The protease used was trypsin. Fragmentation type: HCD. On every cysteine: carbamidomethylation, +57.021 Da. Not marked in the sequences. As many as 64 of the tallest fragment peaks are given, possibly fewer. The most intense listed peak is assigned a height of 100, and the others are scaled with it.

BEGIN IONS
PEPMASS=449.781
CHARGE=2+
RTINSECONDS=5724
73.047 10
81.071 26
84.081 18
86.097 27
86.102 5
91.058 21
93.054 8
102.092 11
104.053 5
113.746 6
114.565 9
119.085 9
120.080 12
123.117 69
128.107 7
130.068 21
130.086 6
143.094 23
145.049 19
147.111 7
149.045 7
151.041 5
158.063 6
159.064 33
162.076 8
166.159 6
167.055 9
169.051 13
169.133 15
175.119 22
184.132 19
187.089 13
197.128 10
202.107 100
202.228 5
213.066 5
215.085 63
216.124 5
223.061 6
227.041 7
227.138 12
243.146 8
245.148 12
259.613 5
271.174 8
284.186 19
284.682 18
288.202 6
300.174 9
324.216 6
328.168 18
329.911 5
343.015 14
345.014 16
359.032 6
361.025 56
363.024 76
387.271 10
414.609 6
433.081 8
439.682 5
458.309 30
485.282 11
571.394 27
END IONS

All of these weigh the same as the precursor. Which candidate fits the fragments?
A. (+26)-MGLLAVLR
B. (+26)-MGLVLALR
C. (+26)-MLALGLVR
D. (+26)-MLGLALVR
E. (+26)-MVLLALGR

Answer: A

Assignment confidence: 90%
Marked peaks: {"immonium L/I": 86.097, "immonium M": 104.053, "a1": 130.068, "b1": 158.063, "y1": 175.119, "a2": 187.089, "b2": 215.085, "y2-NH3": 271.174, "y2": 288.202, "a3": 300.174, "b3": 328.168, "y3": 387.271, "y4": 458.309, "y5": 571.394}